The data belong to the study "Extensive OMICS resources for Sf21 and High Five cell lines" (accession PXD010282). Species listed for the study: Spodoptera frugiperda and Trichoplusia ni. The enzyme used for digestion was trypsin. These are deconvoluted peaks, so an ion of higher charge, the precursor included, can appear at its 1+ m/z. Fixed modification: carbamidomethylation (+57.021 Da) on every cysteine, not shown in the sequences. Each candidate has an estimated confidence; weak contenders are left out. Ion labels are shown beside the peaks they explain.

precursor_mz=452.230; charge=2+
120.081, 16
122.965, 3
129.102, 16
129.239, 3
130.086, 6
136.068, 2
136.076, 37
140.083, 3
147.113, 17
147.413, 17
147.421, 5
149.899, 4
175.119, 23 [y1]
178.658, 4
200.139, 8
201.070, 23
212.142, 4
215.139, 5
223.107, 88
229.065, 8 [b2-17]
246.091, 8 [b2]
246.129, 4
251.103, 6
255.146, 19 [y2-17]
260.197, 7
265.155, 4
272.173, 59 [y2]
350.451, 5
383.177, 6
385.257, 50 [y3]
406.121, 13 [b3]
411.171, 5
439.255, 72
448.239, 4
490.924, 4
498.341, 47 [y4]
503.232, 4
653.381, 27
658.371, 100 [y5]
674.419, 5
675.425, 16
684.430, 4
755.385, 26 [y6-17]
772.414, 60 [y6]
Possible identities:
* MNCLLPR 99%
PTMs: only the fixed ones; Molecular formula: C37H66N12O10S2; Share of listed intensity explained: 49%; Bonds covered: 6 of 6; Measured neutral mass: 902.445 Da; Order taken from the database: none